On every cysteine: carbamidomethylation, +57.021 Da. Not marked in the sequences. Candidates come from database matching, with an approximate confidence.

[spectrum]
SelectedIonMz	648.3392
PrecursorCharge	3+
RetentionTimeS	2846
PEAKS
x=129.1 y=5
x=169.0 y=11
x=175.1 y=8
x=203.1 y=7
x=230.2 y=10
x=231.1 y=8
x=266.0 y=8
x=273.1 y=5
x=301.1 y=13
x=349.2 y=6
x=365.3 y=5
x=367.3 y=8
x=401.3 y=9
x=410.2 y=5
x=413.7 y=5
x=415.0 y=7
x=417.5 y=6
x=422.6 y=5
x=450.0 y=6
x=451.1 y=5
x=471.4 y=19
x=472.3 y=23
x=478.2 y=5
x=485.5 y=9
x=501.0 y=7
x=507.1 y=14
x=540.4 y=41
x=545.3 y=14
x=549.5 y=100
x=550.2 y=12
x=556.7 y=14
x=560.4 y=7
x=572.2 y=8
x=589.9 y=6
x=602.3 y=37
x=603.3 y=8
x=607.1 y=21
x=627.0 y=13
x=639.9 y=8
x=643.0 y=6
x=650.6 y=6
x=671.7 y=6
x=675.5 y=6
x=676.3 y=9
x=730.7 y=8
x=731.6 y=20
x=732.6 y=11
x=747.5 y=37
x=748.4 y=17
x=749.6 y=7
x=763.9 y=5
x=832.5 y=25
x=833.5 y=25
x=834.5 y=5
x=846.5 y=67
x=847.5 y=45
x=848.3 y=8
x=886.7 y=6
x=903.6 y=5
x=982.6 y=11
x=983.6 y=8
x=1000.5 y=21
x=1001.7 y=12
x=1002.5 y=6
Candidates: {"ATGVRFDVPPATEGPTTAR": "confident, 99%"}
Modifications: none
Mass error: +2.5 ppm
Matched intensity: 60%
Bonds covered: 10 of 18
From protein: Adenosine kinase (BK022_13395, A0A1S1P509)
Location: 97-115
Neutral mass: 1941.996 Da
Annotated peaks:
ion	m/z
y11(2+)	549.5
b8	846.5
b8 M+1	847.5
y11-H2O(2+)	540.4
b7	747.5
y6	602.3
y8	832.5
b9(2+)	472.3
y10	1000.5
b12(2+)	607.1
y7	731.6
y5	545.3
b11(2+)	556.7
y10-H2O	982.6
y7 M+1	732.6
b3	230.2
y6 M+1	603.3
y1	175.1
y10(2+)	501.0
y12-H2O(2+)	589.9
y9	903.6

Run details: Organism of origin: Methylorubrum extorquens PA1. The sample: strain: PA1; material: bacterial cells. Enzyme used for proteolysis: trypsin. Measured on Orbitrap Fusion (HCD). Fragment m/z values are accurate only to about 0.5.